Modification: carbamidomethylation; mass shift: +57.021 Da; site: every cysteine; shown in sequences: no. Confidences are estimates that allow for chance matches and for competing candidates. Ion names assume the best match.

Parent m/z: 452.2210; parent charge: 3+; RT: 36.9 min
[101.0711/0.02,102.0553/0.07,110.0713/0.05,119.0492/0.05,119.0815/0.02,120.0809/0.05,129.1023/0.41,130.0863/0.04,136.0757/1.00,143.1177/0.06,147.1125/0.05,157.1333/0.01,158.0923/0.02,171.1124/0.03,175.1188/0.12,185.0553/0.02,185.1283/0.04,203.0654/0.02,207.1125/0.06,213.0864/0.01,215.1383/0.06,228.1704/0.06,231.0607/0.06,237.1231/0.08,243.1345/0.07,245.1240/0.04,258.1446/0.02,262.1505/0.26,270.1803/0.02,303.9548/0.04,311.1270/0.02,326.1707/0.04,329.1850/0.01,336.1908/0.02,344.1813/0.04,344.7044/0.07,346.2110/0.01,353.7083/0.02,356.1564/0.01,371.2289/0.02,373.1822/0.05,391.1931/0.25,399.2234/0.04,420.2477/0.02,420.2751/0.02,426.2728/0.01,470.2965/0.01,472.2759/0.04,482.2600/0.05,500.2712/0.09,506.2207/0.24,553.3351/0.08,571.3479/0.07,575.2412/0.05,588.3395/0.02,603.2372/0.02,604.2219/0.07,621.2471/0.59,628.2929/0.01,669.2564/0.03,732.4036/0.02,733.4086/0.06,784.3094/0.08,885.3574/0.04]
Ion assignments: 136.0757: immonium Y, 621.2471: y5, 262.1505: y2, 391.1931: y3, 506.2207: y4, 175.1188: y1, 784.3094: y6, 553.3351: b5-H2O, 102.0553: immonium E, 604.2219: y5-NH3, 243.1345: int. LE, 571.3479: b5, 228.1704: b2, 231.0607: int. N(+0.98)D, 215.1383: int. LE-CO, 373.1822: y3-H2O, 472.2759: int. KLET, 245.1240: y2-NH3, 344.1813: int. LET, 326.1707: int. LET-H2O, 885.3574: y7, 203.0654: int. N(+0.98)D-CO, 371.2289: int. KLE, 311.1270: y5^2+, 158.0923: y1-NH3, 603.2372: y5-H2O, 470.2965: b4, 628.2929: y10^2+
Ranking:
#1 VKLETYN(+0.98)DESR [99%]
Mods: deamidation on N7
Chemical formula: C57H91N15O23
Calculated mass: 1353.6412 Da
Bond coverage: 9 of 10
Protein match: Replication protein A 70 kDa DNA-binding subunit (Rpa1, Q8VEE4)
Protein's organism: Mus musculus
Measured neutral mass: 1353.641 Da

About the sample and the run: Species of origin: Mus musculus. The sample: strain: mHippoE-2; material: hippocampal cell line lysate; extract: RNA pulldown, streptavidin-agarose, biotin elution. The digest was prepared with trypsin. Instrument | Q Exactive HF.